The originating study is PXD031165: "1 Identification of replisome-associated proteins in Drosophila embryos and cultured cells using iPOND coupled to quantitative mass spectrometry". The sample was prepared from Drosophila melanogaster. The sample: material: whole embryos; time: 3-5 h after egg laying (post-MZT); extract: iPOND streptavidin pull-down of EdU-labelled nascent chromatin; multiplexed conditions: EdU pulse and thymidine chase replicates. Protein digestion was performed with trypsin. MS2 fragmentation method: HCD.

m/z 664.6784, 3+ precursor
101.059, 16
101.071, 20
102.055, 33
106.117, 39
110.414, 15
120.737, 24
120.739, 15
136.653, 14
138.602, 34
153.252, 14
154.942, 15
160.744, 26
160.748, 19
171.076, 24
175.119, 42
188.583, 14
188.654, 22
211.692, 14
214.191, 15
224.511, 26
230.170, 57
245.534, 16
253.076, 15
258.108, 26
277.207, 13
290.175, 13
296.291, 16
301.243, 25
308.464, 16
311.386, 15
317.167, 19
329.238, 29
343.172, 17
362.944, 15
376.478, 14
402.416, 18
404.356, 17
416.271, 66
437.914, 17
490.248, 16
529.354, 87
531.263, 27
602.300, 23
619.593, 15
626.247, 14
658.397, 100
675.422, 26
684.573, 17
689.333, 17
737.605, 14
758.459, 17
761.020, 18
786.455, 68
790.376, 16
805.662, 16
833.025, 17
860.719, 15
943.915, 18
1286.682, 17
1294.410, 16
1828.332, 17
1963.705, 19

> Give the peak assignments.
imm(Q) at 101.071, imm(E) at 102.055, y1 at 175.119, whole tag at 230.170, a1 at 301.243, b1 at 329.238, y3-NH3 at 343.172, b2 at 416.271, b3 at 529.354, y5 at 531.263, y6 at 602.300, b4 at 658.397, y7 at 689.333, a5 at 758.459, b5 at 786.455, y8 at 790.376

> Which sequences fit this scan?
(tmt)-VSIEQLESSTSAGNNAR (prob. 0.99)

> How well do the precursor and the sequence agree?
Taking 664.6780 as the calculated m/z, the error equals +0.6 ppm.